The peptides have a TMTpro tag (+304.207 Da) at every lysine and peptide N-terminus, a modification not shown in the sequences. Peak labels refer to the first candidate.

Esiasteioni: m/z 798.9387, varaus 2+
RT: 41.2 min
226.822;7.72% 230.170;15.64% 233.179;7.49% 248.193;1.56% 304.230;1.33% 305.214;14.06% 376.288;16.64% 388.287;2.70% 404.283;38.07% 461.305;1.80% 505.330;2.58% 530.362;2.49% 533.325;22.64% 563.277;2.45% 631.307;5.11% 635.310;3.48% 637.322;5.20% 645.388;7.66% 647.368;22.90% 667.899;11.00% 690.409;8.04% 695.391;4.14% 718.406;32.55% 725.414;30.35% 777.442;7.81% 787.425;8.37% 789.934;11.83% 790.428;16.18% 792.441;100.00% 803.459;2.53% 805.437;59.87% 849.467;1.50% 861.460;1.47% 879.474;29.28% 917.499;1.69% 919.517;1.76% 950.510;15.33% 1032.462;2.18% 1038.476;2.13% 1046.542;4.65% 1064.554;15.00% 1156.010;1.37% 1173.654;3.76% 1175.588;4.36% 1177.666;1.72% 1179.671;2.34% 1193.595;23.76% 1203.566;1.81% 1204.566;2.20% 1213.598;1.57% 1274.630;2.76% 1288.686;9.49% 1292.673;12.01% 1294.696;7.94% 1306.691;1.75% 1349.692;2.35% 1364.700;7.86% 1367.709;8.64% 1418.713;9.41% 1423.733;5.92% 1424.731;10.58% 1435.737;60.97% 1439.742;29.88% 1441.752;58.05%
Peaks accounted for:
- 695.39: y3 +KDE
- 792.44: y4 +P
- 879.47: y5 +S
- 950.51: y6 +A
- 1064.55: y7 +N
- 1193.60: y8 +E
- 404.28: b1 +V
- 533.33: b2 +E
- 647.37: b3 +N
- 718.41: b4 +A
- 805.44: b5 +S
- 667.90: b7 2+ +PK
- 725.41: b8 2+ +D
- 861.46: y5-H2O
- 1046.54: y7-H2O
- 1175.59: y8-H2O
- 787.43: b5-H2O
- 376.29: a1
- 505.33: a2
- 690.41: a4
- 777.44: a5
- 789.93: parent-H2O 2+
- 790.43: parent-NH3 2+
- 530.36: PK internal
- 645.39: PKD internal
- 305.21: intact tag
Peptide: VENASPKDE
Certainty: 99%
Modifications: only the fixed ones
Chemical formula: C56[13C]14H115N13[15N]4O24
Matched intensity: 62%
Cleavages seen: 8 of 8

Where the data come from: The peptides result from digestion with trypsin. Mass spectrometer used: Orbitrap Fusion Lumos.